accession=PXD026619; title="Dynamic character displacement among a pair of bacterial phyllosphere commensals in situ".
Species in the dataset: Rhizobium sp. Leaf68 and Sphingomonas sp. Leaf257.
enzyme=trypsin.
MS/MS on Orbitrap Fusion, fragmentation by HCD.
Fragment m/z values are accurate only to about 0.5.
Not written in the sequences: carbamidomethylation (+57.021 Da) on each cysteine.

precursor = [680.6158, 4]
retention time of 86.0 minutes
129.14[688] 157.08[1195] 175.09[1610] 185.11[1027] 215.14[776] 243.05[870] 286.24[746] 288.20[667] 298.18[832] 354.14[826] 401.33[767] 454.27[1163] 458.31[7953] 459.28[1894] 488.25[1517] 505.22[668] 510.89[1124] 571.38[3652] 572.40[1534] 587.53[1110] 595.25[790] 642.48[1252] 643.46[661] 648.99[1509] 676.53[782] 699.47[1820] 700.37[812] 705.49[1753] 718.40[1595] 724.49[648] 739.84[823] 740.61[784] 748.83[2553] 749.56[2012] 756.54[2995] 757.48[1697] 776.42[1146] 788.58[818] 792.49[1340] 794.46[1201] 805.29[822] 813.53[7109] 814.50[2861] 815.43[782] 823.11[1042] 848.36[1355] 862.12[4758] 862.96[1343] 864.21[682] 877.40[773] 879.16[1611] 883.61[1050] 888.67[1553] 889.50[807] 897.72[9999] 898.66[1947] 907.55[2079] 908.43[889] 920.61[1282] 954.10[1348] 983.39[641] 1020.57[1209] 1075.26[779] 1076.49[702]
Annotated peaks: [(175.09, "y_1"), (288.20, "y_2"), (401.33, "y_3"), (458.31, "y_4"), (571.38, "y_5"), (286.24, "y_5 2+"), (642.48, "y_6"), (699.47, "y_7"), (756.54, "y_8"), (813.53, "y_9"), (718.40, "b_8"), (488.25, "b_10 2+"), (648.99, "b_13 2+"), (705.49, "b_14 2+"), (862.12, "b_17 2+"), (897.72, "b_18 2+"), (954.10, "b_19 2+"), (1075.26, "b_23 2+"), (157.08, "y_1-H2O"), (739.84, "b_15-H2O 2+"), (788.58, "b_16-H2O 2+"), (888.67, "b_18-H2O 2+"), (459.28, "y_4 M+1"), (572.40, "y_5 M+1"), (643.46, "y_6 M+1"), (757.48, "y_8 M+1"), (814.50, "y_9 M+1")]
Rank 1: MSGASGKVPCAIHLSPEAIGGGAIGLIR 99%
Mods: only the fixed ones
Elemental formula: C117H199N35O35S2
Calculated monoisotopic mass: 2718.4309 Da
Precursor mass error: +1.2 ppm
Share of listed intensity explained: 62%
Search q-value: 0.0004
Source protein: Phosphogluconate dehydratase (edd, A0A7Y7UPC5)
Protein positions: 512-539
Measured neutral mass: 2718.434 Da
Order not fixed by the main ion series: M1-V8, P9-C10, A11-H13, S15-E17